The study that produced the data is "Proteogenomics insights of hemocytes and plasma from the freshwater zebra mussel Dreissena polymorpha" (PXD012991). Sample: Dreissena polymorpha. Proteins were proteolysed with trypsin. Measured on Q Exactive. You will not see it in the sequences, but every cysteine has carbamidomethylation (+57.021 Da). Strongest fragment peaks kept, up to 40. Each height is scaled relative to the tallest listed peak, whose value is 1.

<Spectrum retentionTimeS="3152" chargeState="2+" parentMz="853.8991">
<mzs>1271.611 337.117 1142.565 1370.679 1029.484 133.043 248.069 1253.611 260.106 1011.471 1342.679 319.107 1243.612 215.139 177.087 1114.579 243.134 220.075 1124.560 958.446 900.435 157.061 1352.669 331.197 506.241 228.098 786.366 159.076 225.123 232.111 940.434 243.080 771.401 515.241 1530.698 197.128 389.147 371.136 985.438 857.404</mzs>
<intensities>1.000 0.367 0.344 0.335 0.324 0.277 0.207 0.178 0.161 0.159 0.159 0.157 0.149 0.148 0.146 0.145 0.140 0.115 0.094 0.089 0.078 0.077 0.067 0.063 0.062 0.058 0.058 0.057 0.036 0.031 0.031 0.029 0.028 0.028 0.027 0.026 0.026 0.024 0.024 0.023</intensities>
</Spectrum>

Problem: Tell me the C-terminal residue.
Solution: A (alanine).

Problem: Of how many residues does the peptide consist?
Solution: The peptide has 15 residues.

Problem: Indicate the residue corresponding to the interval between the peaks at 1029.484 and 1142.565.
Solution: The gap is 113.081, which matches leucine or isoleucine (L/I), residue mass 113.084.

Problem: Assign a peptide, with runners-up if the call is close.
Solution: ELEEERATALEVCSA
Match confidence: very high, 99%

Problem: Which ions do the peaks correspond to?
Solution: 177.087: y2; 337.117: y3; 243.134: b2; 786.366: b6; 857.404: b7; 958.446: b8; 1029.484: b9; 515.241: b9++; 1142.565: b10; 1271.611: b11; 1370.679: b12; 1530.698: b13; 159.076: y2-H2O; 319.107: y3-H2O; 225.123: b2-H2O; 940.434: b8-H2O; 1011.471: b9-H2O; 506.241: b9-H2O++; 1124.560: b10-H2O; 1253.611: b11-H2O; 1352.669: b12-H2O; 215.139: a2; 1114.579: a10; 1243.612: a11; 1342.679: a12; 220.075: int(CS-CO); 232.111: int(VC-CO); 248.069: int(CS); 260.106: int(VC); 371.136: int(EVC-H2O); 389.147: int(EVC); 133.043: imm. C(cam)